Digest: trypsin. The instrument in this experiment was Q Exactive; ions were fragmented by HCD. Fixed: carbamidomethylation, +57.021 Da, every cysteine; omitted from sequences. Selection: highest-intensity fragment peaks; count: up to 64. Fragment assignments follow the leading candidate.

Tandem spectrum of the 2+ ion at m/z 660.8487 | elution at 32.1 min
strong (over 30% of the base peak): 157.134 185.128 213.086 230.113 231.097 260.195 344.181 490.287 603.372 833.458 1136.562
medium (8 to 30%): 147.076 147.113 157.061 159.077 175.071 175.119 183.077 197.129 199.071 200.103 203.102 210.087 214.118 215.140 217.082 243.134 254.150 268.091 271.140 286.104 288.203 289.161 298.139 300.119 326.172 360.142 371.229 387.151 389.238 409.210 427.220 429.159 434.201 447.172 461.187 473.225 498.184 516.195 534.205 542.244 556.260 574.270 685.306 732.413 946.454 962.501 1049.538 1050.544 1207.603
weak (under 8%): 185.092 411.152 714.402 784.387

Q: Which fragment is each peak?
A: y1 +K = 147.113, y2 +L = 260.195, y3 +E = 389.238, y4 +T = 490.287, y5 +I = 603.372, y6 +E = 732.413, y7 +T = 833.458, y8 +E = 962.501, y9 +S = 1049.538, y10 +S = 1136.562, y11 +A = 1207.603, b2 +LA = 185.128, y3-H2O = 371.229, y6-H2O = 714.402, b3-H2O = 254.150, a2 = 157.134, int(SS-CO) = 147.076, int(SS-H2O) = 157.061, int(AS) = 159.077, int(SS) = 175.071, int(IT-H2O) = 197.129, int(SE-H2O) = 199.071, int(ET-CO) = 203.102, int(ET-H2O) = 213.086, int(IT) = 215.140, int(SE) = 217.082, int(ET) = 231.097, int(EI) = 243.134, int(TEI-H2O) = 326.172, int(TEI) = 344.181, int(ETE) = 360.142, int(SETE) = 447.172, int(ETEI) = 473.225, y9 M+1 = 1050.544

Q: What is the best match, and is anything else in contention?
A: LASSETEITELK, secure

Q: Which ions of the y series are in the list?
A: y1, y2, y3, y4, y5, y6, y7, y8, y9, y10 and y11.

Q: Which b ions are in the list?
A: b2.

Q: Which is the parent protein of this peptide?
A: Uncharacterized protein (MMYC01_209311, A0A175VU27), residues 261 to 272.